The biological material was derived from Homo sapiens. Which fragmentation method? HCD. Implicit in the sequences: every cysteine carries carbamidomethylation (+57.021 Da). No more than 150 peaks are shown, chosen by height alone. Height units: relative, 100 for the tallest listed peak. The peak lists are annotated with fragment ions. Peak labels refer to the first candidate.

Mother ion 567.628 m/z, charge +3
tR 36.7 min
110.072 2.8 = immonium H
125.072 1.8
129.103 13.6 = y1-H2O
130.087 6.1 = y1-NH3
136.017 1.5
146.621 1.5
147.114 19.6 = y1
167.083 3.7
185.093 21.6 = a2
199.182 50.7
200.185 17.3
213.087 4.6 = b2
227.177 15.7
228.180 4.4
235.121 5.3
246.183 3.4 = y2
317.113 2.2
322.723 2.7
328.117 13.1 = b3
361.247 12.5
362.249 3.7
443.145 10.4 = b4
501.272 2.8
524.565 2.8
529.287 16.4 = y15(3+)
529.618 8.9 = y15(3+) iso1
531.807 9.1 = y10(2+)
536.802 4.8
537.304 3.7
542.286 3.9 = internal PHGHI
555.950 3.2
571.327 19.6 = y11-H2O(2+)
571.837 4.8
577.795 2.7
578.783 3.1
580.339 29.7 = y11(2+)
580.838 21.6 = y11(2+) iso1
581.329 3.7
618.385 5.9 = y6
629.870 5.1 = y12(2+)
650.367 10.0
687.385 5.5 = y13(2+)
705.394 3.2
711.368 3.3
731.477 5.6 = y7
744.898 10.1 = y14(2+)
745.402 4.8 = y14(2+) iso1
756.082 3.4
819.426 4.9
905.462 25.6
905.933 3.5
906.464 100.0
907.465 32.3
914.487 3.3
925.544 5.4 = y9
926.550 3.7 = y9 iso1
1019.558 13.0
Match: DPDDVPHGHITSLAVK
Confidence: 0.99
Lower-ranked matches: -
Monoisotopic mass: 1699.8529 Da
Explained intensity: 41%
From protein: N-alpha-acetyltransferase 10 (NAA10, P41227)
Position in protein: 63-78
Measured neutral mass: 1699.862 Da